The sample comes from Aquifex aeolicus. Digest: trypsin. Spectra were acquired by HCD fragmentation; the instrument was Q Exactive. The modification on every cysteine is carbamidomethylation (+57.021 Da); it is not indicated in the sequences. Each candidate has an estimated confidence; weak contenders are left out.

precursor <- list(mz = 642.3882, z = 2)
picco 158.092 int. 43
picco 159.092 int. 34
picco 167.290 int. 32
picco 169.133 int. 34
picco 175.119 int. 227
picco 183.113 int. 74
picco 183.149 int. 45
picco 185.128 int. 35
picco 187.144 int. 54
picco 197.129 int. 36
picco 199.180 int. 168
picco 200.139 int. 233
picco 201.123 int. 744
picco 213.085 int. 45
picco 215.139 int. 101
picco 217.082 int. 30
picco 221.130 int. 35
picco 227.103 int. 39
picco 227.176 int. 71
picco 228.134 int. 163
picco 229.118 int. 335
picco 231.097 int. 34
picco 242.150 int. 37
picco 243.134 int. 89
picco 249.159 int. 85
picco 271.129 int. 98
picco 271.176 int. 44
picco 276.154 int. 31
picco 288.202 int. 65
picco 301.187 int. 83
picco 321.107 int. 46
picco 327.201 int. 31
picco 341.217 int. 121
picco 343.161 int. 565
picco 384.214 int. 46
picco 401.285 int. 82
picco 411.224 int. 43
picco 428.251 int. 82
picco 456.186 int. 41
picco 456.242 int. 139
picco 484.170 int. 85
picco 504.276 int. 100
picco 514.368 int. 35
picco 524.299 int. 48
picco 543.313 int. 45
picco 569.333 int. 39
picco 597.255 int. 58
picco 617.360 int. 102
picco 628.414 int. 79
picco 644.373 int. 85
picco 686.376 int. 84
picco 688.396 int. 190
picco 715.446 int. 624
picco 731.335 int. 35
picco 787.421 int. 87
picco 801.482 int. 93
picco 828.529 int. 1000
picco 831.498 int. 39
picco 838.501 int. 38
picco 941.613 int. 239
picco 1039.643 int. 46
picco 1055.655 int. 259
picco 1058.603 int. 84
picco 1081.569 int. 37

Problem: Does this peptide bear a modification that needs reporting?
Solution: Modifications to report: none.

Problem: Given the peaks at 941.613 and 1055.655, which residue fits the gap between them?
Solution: The spacing comes out at 114.042. That corresponds to asparagine (N), residue mass 114.043.

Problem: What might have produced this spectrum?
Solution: DINILSNILIR [secure, 99%]

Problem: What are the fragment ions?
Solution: y7 (828.529) | a2 (201.123) | y6 (715.446) | b3 (343.161) | b2 (229.118) | y9 (1055.655) | y8 (941.613) | IN-28 internal (200.139) | y1 (175.119) | IL-28 internal (199.180) | IN internal (228.134) | b4 (456.242) | INI internal (341.217) | y3 (401.285) | a4 (428.251) | y5 (628.414) | IL internal (227.176) | y2 (288.202) | y2-17 (271.176) | y1-17 (158.092) | b5 (569.333) | y4 (514.368)

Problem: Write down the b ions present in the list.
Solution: b2, b3, b4 and b5.